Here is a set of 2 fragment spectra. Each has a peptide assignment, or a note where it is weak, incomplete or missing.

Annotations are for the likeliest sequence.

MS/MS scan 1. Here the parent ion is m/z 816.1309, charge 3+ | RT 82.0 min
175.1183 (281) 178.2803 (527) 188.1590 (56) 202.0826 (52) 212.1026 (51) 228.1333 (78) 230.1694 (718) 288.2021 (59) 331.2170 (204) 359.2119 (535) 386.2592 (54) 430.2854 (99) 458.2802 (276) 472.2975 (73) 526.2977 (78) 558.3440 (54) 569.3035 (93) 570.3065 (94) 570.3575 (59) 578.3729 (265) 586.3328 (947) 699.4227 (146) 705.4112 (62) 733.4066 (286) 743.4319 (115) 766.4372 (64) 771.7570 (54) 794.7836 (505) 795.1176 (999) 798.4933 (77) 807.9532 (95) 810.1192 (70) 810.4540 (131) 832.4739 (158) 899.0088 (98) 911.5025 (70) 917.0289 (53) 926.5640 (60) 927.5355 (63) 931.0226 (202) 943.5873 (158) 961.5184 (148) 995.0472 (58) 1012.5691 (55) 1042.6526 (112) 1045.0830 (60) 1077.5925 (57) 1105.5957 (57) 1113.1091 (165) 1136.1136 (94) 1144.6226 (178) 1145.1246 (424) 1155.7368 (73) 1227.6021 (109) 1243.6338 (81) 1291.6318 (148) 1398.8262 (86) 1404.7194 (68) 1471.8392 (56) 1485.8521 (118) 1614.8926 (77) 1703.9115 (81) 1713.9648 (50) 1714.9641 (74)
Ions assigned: y1 at 175.1183, y2 at 288.2021, y7 at 943.5873, y7(2+) at 472.2975, y8 at 1042.6526, y9 at 1155.7368, y9(2+) at 578.3729, y12 at 1398.8262, y13 at 1485.8521, y13(2+) at 743.4319, y14 at 1614.8926, y14(2+) at 807.9532, y15 at 1713.9648, y17(2+) at 995.0472, b1 at 359.2119, b2 at 458.2802, b3 at 586.3328, b4 at 733.4066, b5 at 832.4739, b6 at 961.5184, b10 at 1291.6318, b11 at 1404.7194, b13(2+) at 931.0226, y7-NH3 at 926.5640, a1 at 331.2170, a2 at 430.2854, a3 at 558.3440, a4 at 705.4112, prec-H2O(3+) at 810.1192, prec-NH3(3+) at 810.4540, int SGG at 202.0826, int PGG at 212.1026, int VQ at 228.1333, whole tag at 230.1694, y15+i at 1714.9641
Leading candidate: (tmt)-EVQFVESGGELVK(tmt)PGGSLR - 75%

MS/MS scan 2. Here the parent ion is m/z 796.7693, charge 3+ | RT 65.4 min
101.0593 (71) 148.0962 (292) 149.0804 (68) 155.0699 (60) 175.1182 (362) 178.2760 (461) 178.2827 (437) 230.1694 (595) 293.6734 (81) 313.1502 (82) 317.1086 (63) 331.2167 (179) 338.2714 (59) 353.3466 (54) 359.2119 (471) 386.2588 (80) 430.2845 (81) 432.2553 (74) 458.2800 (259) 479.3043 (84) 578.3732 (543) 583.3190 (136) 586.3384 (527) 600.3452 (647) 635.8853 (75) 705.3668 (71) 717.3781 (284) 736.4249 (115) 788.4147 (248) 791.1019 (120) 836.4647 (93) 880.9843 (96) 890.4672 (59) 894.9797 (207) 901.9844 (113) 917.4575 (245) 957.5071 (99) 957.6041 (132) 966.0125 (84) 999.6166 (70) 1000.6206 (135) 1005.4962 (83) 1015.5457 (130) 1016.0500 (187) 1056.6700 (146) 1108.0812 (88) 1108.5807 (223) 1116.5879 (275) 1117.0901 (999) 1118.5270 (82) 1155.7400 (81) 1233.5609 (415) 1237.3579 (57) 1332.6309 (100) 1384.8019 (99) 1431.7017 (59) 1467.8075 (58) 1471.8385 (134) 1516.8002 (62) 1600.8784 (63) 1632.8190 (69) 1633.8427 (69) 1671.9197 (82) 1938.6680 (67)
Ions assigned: y1 at 175.1182, y4 at 432.2553, y9 at 1155.7400, y9(2+) at 578.3732, y10(2+) at 635.8853, y12 at 1384.8019, y13 at 1471.8385, y13(2+) at 736.4249, y14 at 1600.8784, y15 at 1671.9197, y15(2+) at 836.4647, y17(2+) at 966.0125, y18(2+) at 1015.5457, b1 at 359.2119, b2 at 458.2800, b3 at 586.3384, b4 at 717.3781, b5 at 788.4147, b6 at 917.4575, b9 at 1118.5270, b10 at 1233.5609, b13(2+) at 901.9844, y17-NH3(2+) at 957.5071, a1 at 331.2167, a2 at 430.2845, int SGGD at 317.1086, whole tag at 230.1694, y18(2+)+i at 1016.0500
Leading candidate: (tmt)-EVQMAESGGDLVK(tmt)PGGSLR - 70%

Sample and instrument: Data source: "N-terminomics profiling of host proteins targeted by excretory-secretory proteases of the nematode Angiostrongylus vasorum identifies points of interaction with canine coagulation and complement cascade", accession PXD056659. The study's record names Canis lupus familiaris and Angiostrongylus vasorum. Sample details: material: plasma (citrate); health: healthy; tmt channels: Angiostrongylus vasorum ESP-treated and PBS control, 5 dogs each; extract: post-polymer N-terminal peptides (TAILS). Protease for the digest: trypsin. These are HCD spectra acquired on Orbitrap Fusion Lumos.